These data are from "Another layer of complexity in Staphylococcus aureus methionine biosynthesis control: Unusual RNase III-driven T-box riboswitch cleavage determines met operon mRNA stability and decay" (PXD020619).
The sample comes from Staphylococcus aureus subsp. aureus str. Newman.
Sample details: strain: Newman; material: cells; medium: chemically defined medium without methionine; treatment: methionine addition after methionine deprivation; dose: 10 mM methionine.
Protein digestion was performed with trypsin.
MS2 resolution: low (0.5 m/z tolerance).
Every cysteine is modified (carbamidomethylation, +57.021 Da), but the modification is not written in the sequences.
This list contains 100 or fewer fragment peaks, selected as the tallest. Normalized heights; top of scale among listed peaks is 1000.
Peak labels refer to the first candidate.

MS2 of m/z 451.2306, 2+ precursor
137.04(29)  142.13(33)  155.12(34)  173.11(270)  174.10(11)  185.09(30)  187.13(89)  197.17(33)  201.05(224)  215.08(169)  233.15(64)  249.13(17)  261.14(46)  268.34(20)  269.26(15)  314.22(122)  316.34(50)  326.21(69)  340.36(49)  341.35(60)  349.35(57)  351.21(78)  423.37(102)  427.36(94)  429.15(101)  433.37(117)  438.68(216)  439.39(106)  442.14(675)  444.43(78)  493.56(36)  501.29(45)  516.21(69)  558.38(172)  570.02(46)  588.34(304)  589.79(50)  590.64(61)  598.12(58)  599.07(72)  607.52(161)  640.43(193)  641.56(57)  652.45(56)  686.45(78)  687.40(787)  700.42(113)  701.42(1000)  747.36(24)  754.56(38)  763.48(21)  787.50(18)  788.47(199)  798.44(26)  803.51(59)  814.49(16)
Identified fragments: {"y_1+ +K[+8.0142]": 155.12, "y_4+ +DAC": 501.29, "y_5+ +S": 588.34, "y_6+ +L": 701.42, "y_6++": 351.21, "b_2+ +SI": 201.05, "b_3+ +L": 314.22, "b_5+ +SD": 516.21, "b_7+ +AC": 747.36, "a_2+": 173.11, "precursor-H2O++": 442.14}
Leading candidate: SILSDACK[+8.0142]
Assignment confidence: 99%
Also possible: n/a
Molecular formula: C30[13C]6H64N8[15N]2O14S; Calculated mass: 900.4466 Da; Intensity explained: 42%; Cleavages seen: 5 of 7; Neutral mass: 900.447 Da